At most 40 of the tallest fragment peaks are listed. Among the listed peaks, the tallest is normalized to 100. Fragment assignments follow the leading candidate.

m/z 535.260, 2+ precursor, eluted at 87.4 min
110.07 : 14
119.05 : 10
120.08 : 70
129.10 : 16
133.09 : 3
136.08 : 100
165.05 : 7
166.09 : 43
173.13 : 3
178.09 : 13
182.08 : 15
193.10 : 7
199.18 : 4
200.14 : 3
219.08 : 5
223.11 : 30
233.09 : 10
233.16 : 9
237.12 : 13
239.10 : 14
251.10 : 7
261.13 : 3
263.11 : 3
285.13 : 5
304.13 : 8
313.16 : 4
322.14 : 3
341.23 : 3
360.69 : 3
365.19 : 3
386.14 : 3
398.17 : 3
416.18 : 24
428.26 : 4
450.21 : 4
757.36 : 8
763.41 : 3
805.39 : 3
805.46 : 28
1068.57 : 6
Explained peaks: 166.09: y1 | 313.16: y2 | 450.21: y3 | 200.14: b2 | 237.12: b5++ | 757.36: b7 | 110.07: immonium H | 120.08: immonium F
What it could be: {"KASDAFHFF": "99%"}
Modified residues: none | Molecular formula: C52H68N12O13 | Bonds covered: 5 of 8 | Organism: Homo sapiens | Observed mass: 1068.505 Da | Residues the ladder does not order: K1-A2, S3-A5

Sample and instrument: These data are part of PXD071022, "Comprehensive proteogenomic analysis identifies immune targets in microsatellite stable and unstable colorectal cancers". The sample was prepared from Homo sapiens. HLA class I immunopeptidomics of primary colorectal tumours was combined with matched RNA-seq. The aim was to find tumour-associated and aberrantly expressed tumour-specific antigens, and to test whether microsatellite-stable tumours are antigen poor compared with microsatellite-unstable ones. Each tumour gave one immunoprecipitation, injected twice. Sample conditions: material: primary tumor tissue (colon); clinical group: colorectal adenocarcinoma; extract: HLA class I peptides (W6/32 immunoprecipitation). No protease was used to prepare these peptides. Spectra were acquired on Orbitrap Ascend.